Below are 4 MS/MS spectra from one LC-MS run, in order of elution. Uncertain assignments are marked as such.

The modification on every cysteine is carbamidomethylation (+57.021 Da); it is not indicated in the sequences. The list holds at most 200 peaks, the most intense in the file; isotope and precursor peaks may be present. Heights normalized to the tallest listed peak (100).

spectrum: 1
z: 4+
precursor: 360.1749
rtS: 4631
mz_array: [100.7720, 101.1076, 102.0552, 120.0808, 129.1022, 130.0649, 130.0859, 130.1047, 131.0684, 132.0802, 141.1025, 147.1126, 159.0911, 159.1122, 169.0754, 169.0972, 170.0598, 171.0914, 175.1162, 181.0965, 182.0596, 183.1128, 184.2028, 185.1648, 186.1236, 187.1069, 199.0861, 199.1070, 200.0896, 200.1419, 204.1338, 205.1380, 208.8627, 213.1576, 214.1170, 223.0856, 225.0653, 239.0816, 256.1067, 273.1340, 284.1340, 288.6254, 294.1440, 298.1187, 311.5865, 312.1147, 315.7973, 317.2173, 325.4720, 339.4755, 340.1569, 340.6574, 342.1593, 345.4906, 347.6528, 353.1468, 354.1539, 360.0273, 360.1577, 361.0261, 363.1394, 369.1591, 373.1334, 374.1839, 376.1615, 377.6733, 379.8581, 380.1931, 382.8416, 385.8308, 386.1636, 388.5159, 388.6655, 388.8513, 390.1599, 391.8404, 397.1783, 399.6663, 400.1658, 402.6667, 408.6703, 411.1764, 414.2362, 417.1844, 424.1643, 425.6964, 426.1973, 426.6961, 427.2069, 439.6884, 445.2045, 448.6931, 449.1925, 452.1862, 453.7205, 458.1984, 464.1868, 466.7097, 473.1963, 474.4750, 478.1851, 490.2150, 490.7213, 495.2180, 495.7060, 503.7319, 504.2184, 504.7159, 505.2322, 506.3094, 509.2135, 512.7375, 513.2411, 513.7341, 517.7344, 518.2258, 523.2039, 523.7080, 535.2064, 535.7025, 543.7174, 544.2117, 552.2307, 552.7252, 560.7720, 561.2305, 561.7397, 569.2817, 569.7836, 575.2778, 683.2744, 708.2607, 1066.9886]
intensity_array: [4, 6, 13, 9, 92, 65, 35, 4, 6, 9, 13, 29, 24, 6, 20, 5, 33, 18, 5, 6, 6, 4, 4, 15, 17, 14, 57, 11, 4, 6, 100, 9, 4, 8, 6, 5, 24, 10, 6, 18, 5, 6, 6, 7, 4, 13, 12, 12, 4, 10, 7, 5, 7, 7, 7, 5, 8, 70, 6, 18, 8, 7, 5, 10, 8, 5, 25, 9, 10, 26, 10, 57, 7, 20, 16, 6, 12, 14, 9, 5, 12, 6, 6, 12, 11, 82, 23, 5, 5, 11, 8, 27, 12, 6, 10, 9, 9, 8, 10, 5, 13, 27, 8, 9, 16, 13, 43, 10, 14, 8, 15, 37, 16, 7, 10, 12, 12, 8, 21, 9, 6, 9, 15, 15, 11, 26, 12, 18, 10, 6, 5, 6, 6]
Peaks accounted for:
K immonium	101.11
y1-H2O	129.10
y1-NH3	130.09
y1-H2O M+1	130.10
y1	147.11
W immonium	159.09
y3++	159.11
y2-H2O	186.12
y2-NH3	187.11
y2	204.13
y2 M+1	205.14
a2	273.13
y3	317.22
y6-H2O++	340.16
y6-H2O++ M+1	340.66
y7-NH3++	369.16
y7++	377.67
y4-NH3	414.24
y8++	427.21
y10-H2O++	503.73
y10++	512.74
y10++ M+1	513.24
y11-NH3++	560.77
y11++	569.28
y11++ M+1	569.78
Plausible peptides:
  NWIGNVGVENIGK, carrying a calcium ion in place of two protons (+37.947 Da) at an undetermined site (confidence 90%)
Measured neutral mass: 1436.670 Da

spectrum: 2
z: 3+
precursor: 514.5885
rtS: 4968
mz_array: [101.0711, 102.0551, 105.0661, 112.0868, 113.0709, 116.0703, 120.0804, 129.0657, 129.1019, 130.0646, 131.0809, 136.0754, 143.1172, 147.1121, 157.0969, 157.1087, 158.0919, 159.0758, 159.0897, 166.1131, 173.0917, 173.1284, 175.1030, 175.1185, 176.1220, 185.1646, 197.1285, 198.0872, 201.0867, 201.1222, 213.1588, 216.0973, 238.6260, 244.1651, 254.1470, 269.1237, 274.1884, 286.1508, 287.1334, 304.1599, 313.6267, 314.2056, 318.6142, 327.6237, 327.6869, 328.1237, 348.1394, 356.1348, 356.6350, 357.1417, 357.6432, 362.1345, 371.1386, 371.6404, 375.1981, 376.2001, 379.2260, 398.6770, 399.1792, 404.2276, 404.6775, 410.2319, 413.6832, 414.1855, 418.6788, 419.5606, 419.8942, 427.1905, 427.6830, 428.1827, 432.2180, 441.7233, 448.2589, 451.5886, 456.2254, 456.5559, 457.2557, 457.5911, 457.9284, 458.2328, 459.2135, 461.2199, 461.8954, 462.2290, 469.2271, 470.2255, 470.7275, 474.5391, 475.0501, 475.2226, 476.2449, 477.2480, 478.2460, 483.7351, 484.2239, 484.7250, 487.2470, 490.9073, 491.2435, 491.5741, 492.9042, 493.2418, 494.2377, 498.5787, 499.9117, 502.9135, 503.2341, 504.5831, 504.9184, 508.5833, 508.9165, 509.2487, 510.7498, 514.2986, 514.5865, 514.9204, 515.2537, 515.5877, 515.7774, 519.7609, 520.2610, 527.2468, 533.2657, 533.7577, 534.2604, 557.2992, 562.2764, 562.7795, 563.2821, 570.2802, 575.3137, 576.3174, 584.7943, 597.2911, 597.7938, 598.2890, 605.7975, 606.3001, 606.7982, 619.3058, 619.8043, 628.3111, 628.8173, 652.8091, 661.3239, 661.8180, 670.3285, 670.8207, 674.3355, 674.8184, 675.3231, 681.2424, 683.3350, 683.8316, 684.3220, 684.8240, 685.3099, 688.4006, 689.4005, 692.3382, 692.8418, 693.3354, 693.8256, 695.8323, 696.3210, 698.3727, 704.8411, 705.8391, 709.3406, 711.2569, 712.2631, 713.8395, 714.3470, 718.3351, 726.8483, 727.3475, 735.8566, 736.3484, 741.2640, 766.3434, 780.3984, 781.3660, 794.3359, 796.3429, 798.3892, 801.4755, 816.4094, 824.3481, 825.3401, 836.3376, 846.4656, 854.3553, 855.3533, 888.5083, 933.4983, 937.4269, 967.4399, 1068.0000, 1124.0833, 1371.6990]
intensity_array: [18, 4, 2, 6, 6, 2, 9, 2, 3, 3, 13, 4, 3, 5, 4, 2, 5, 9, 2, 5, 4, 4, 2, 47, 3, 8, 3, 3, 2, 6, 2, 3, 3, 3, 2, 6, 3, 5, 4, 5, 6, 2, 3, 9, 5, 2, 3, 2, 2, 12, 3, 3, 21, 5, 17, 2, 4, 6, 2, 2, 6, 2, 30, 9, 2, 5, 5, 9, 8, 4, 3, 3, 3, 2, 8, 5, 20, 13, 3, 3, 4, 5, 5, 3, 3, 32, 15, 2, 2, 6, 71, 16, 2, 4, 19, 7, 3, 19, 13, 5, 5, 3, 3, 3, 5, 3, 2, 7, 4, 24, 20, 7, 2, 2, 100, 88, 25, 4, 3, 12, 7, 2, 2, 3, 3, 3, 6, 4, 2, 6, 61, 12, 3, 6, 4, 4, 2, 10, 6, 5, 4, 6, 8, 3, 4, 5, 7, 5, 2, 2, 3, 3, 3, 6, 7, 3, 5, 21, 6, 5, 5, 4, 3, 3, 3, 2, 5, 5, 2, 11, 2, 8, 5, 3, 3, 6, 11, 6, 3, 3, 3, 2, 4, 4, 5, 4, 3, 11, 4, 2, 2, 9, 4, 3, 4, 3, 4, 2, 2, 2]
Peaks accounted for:
Q immonium	101.07
E immonium	102.06
R-NH3 immonium	112.09
a2	131.08
y1-H2O	157.11
y1-NH3	158.09
b2	159.08
internal TA	173.09
internal SL-CO	173.13
y1	175.12
y1 M+1	176.12
internal LV-CO	185.16
internal SQ-H2O	198.09
internal AE	201.09
internal SL	201.12
internal LV	213.16
internal SQ	216.10
y4++	238.63
b3-H2O	269.12
y2-H2O	286.15
b3	287.13
y2	304.16
internal SLL	314.21
b4-NH3	357.14
y3	375.20
y3 M+1	376.20
y4-H2O	458.23
y4-NH3	459.21
y12+++	461.90
y12+++ M+1	462.23
b5-NH3	470.23
y4	476.24
y4 M+1	477.25
b5	487.25
y13+++	490.91
y13+++ M+1	491.24
y13+++ M+2	491.57
parent-H2O+++	508.58
parent-H2O+++ M+1	508.92
parent-H2O+++ M+2	509.25
parent+++	514.59
parent+++ M+1	514.92
parent+++ M+2	515.25
parent+++ M+3	515.59
y5-H2O	557.30
y5	575.31
y5 M+1	576.32
y10++	584.79
y11-H2O++	619.31
y11-H2O++ M+1	619.80
y11++	628.31
y11++ M+1	628.82
y12-H2O++	683.34
y12-NH3++	683.83
y6	688.40
y6 M+1	689.40
y12++	692.34
y12++ M+1	692.84
y13-H2O++	726.85
y13-NH3++	727.35
y13++	735.86
b7	741.26
y7	801.48
b8-H2O	836.34
b8	854.36
b8 M+1	855.35
y8	888.51
b9	967.44
Plausible peptides:
  ASQSLESLLVTAER and a calcium ion in place of two protons (+37.947 Da), position not fixed by the fragments (confidence 90%)
Measured neutral mass: 1540.744 Da

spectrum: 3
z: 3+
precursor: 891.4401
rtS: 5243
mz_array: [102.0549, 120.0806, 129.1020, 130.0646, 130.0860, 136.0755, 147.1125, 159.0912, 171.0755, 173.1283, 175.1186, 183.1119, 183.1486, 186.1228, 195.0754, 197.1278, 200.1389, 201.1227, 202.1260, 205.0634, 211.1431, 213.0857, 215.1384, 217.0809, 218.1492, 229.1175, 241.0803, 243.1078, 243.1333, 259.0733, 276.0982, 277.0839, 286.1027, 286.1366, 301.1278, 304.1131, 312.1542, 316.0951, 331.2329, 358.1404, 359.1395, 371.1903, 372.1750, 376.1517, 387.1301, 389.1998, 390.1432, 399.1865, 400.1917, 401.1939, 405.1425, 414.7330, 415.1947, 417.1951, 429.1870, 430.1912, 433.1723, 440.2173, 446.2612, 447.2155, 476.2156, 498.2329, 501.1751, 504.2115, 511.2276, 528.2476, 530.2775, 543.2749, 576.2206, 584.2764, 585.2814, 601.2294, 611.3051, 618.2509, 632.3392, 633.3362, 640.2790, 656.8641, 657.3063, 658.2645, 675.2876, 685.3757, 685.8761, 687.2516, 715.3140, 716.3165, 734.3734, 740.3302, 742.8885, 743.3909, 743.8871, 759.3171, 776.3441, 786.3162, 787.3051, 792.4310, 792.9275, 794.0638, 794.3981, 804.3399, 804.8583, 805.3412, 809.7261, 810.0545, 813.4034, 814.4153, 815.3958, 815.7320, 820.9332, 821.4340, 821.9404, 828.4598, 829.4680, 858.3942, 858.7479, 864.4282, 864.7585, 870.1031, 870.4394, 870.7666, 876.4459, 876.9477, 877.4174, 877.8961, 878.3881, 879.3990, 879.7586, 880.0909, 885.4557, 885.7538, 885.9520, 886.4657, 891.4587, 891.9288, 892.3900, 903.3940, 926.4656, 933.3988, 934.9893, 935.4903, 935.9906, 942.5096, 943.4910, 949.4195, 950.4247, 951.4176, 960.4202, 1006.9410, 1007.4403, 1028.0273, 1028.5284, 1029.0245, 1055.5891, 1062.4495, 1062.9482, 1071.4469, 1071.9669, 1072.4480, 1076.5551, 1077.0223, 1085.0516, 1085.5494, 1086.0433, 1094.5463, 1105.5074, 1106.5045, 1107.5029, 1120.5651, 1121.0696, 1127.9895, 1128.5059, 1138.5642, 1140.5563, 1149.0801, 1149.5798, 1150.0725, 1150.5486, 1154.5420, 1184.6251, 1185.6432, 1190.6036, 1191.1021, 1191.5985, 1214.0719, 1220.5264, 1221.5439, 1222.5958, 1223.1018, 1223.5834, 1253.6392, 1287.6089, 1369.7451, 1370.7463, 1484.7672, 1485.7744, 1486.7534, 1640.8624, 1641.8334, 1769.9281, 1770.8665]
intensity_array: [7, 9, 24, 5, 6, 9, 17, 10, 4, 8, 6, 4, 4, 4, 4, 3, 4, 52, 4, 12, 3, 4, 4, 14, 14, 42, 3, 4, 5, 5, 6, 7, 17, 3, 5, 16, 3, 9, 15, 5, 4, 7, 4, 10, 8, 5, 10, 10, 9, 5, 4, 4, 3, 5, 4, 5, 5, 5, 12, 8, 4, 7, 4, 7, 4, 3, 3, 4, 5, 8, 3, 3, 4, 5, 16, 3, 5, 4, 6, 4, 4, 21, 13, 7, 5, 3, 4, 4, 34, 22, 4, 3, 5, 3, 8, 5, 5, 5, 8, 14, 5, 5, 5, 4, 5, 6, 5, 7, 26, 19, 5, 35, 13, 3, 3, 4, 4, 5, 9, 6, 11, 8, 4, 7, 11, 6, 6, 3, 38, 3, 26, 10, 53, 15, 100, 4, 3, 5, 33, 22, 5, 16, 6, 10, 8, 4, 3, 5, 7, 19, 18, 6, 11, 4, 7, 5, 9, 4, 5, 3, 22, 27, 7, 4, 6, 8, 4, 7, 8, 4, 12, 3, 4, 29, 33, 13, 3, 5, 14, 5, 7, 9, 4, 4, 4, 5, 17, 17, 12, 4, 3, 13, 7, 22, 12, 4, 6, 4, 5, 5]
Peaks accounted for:
E immonium	102.05
y1-H2O	129.10
y1-NH3	130.09
y1	147.11
W immonium	159.09
internal GK	186.12
internal PV	197.13
y2-H2O	200.14
a2	201.12
a2 M+1	202.13
internal M(+15.99)G	205.06
internal EL-CO	215.14
y2	218.15
b2	229.12
internal GAN	243.11
internal EL	243.13
internal EM(+15.99)-H2O	259.07
internal M(+15.99)GA	276.10
internal EM(+15.99)	277.08
internal VEG	286.14
internal NW	301.13
b3-CH4SO	312.15
y3	331.23
b3-H2O	358.14
b3	376.15
internal M(+15.99)GAN	390.14
internal EM(+15.99)GA	405.14
y7++	414.73
internal WVE	415.19
internal GANW	429.19
internal N(+0.98)GKE	430.19
b4	433.17
y4	446.26
a5	476.22
internal PVWD	498.23
b5	504.21
b6-NH3	601.23
b6	618.25
y5	632.34
y11++	656.86
y12++	685.38
y12++ M+1	685.88
y13-NH3++	734.37
b7-CH4SO	740.33
y13++	742.89
y13++ M+1	743.39
y13++ M+2	743.89
b7-H2O	786.32
b7-NH3	787.31
y14++	792.43
y14++ M+1	792.93
b7	804.34
b7 M+1	805.34
y22+++	815.40
y22+++ M+1	815.73
y15++	820.93
y15++ M+1	821.43
y15++ M+2	821.94
y7	828.46
y7 M+1	829.47
parent-CH4SO+++	870.10
parent-CH4SO+++ M+1	870.44
parent-CH4SO+++ M+2	870.77
y16-H2O++	876.45
y16-H2O++ M+1	876.95
y16++	885.46
parent-NH3+++	885.75
y16++ M+1	885.95
b8	903.39
y17++	934.99
y17++ M+1	935.49
y17++ M+2	935.99
y8	942.51
y18++	1028.03
y18++ M+1	1028.53
y18++ M+2	1029.02
y9	1055.59
b10-H2O	1071.45
b10-H2O M+1	1072.45
y19++	1085.05
y19++ M+1	1085.55
y19++ M+2	1086.04
b20-NH3++	1105.51
y20++	1120.57
y20++ M+1	1121.07
y21-NH3++	1140.56
y21++	1149.08
y21++ M+1	1149.58
y21++ M+2	1150.07
y10	1184.63
y22-CH4SO++	1190.60
y22-CH4SO++ M+1	1191.10
y22-CH4SO++ M+2	1191.60
y22++	1222.60
y22++ M+1	1223.10
y12	1369.75
y12 M+1	1370.75
y13	1484.77
y13 M+1	1485.77
y15	1640.86
Plausible peptides:
  VEM(+15.99)GANWVEGVN(+0.98)GKELNPVWDLAK (confidence 99%)
Mods: oxidation on M3 and deamidation on N12
Calculated monoisotopic mass: 2671.2952 Da
Matched intensity: 62%
Backbone bonds with an ion: 21 of 23
Measured neutral mass: 2671.298 Da

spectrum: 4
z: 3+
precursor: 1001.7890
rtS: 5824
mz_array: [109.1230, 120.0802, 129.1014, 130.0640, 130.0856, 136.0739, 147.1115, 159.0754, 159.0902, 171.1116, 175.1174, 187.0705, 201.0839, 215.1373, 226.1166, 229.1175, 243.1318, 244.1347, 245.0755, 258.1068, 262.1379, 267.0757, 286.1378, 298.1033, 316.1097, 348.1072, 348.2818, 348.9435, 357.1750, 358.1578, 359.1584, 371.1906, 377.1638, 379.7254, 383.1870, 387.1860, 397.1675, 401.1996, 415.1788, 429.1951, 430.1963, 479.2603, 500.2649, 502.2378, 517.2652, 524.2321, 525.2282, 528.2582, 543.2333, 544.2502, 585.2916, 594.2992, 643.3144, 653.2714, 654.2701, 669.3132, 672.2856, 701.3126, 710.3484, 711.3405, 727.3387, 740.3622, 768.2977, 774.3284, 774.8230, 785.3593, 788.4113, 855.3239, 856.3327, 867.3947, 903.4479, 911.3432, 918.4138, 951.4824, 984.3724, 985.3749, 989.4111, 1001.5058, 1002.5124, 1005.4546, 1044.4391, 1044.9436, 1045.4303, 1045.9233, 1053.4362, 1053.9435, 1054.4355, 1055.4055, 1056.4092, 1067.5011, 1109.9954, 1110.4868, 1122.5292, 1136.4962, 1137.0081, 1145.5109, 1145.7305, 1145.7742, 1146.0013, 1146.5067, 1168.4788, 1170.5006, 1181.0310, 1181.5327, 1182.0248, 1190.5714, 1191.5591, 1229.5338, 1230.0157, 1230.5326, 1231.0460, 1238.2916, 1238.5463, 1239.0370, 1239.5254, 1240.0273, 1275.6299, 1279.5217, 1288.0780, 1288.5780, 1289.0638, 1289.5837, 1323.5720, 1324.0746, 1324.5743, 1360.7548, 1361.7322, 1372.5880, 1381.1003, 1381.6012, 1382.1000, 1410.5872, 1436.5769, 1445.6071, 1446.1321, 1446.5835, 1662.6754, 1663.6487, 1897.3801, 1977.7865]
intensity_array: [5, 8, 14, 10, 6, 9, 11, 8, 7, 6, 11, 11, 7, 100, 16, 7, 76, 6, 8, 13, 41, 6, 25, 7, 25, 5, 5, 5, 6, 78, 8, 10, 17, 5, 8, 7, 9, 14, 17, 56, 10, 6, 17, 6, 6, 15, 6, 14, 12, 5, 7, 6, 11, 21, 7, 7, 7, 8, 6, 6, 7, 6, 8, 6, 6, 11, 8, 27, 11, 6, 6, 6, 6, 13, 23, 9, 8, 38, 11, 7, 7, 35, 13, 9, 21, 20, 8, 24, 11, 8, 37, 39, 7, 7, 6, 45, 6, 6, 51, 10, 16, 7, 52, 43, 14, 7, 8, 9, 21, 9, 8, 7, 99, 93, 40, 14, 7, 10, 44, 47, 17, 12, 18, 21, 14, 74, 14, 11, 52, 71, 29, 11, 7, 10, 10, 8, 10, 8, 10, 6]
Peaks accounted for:
F immonium	120.08
y1-H2O	129.10
y1-NH3	130.09
y1	147.11
internal DA-CO	159.08
W immonium	159.09
internal AV	171.11
internal DA	187.07
internal AE	201.08
a2	215.14
internal LD	229.12
b2	243.13
b2 M+1	244.13
internal ED	245.08
internal DAA	258.11
y2	262.14
internal DAV	286.14
internal EDA-H2O	298.10
internal EDA	316.11
internal AVDA	357.18
b3	358.16
b3 M+1	359.16
internal DAAI	371.19
y3	377.16
a4	401.20
internal EDAV	415.18
b4	429.20
b4 M+1	430.20
a5	500.26
y4	524.23
b5	528.26
y5	653.27
y5 M+1	654.27
y6	768.30
y13++	774.33
y13++ M+1	774.82
b8	785.36
y7	855.32
y7 M+1	856.33
b16++	918.41
y8	984.37
y8 M+1	985.37
y16++	989.41
y17-H2O++	1044.44
y17-NH3++	1044.94
y17++	1053.44
y17++ M+1	1053.94
y9	1055.41
y9 M+1	1056.41
y18++	1110.00
y19-H2O++	1136.50
y19++	1145.51
y10	1168.48
y20++	1181.03
y20++ M+1	1181.53
y20++ M+2	1182.02
y21-H2O++	1229.53
y21-NH3++	1230.02
y21++	1238.55
y11-NH3	1279.52
y22++	1288.08
y22++ M+1	1288.58
y24-NH3++	1372.59
y24++	1381.10
y24++ M+1	1381.60
y24++ M+2	1382.10
y12	1410.59
y25++	1445.61
y14	1662.68
Plausible peptides:
  IEDAVDAAIQW(+15.99)LDHNQLAESDEFDDK (confidence 70%)
Measured neutral mass: 3002.345 Da

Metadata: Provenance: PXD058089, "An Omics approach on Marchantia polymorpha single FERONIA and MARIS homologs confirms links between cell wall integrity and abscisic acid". This sample is of Marchantia polymorpha origin. Recorded for this sample: run type: fraction series; material: thallus with rhizoids; pooled conditions: Tak-1, Tak-2, Mpfer-1, Mpmri-1; extract: strong cation exchange fractionation; fraction: SCX fraction 7. Proteolysis: trypsin. The instrument was Q Exactive Plus, and the fragmentation method was HCD.